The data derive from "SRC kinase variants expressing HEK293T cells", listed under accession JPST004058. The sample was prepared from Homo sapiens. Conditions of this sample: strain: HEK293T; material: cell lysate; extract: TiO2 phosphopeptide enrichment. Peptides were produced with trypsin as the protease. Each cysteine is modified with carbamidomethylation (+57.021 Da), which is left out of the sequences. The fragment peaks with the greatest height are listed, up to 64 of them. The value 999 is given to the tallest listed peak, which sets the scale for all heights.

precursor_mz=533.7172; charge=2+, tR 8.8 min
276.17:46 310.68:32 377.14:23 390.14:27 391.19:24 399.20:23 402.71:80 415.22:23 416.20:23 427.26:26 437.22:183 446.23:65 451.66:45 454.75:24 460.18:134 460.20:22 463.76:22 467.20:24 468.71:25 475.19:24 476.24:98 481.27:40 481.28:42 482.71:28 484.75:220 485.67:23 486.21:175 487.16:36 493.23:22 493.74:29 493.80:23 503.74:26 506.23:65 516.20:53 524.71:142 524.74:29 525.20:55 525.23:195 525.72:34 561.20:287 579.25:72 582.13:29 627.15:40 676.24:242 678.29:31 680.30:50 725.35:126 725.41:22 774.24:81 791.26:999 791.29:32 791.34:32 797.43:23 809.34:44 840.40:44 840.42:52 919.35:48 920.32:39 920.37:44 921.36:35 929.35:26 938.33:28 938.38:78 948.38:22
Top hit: FKDDGNY[Phospho]K (confident, 99%)
Formula: C44H64N11O18P
Calculated mass: 1065.4168 Da
Precursor mass error: +2.8 ppm
Share of listed intensity explained: 48%
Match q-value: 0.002
Species: Aequorea victoria
Interpreted peaks:
ion	m/z
y6	791.26
y4	561.20
y5	676.24
prec-H2O^2	524.71
y7^2	460.18
y6-NH3	774.24
b4	506.23
prec-NH3^2	525.20
y7	919.35
b2	276.17
b7-H2O^2	451.66
b7	920.32
y3-NH3	487.16
y2	390.14
b3	391.19